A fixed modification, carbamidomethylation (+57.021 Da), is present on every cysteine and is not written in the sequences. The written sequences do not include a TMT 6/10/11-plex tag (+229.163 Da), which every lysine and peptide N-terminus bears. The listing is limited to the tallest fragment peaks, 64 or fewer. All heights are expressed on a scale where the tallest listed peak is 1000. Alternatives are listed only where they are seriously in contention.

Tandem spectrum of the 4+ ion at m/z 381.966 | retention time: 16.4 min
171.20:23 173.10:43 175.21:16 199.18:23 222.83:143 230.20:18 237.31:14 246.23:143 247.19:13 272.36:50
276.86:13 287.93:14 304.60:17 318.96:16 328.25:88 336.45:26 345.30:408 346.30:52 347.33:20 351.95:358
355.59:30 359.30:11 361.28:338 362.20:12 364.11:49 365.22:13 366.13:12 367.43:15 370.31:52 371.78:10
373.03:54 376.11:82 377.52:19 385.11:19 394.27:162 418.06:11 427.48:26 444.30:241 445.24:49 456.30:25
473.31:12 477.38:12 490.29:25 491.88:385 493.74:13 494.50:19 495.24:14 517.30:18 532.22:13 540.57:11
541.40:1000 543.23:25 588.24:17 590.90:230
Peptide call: RDEHSGAVVVAR (confidence 99%)
Share of listed intensity explained: 72% | Bonds covered: 5 of 11 | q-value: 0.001 | Source protein: MAGUK p55 subfamily member 3 (Mpp3, O88910) | Location: 153-164 | Organism: Mus musculus | Stretches of unproven order: R1-G6, A11-R12
Marked peaks:
* 222.83 = y4^2
* 246.23 = y2
* 272.36 = y5^2
* 328.25 = y3-NH3 or b7^3
* 345.30 = y3
* 361.28 = b8^3
* 394.27 = b9^3
* 444.30 = y4
* 445.24 = y4+i
* 456.30 = b6^2
* 491.88 = b7^2
* 541.40 = b8^2
* 590.90 = b9^2

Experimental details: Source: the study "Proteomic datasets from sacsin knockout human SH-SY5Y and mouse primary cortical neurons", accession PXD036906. Sample organism: Mus musculus. The digest was prepared with trypsin. MS/MS fragmentation: CID. Fragment m/z values are accurate only to about 0.5.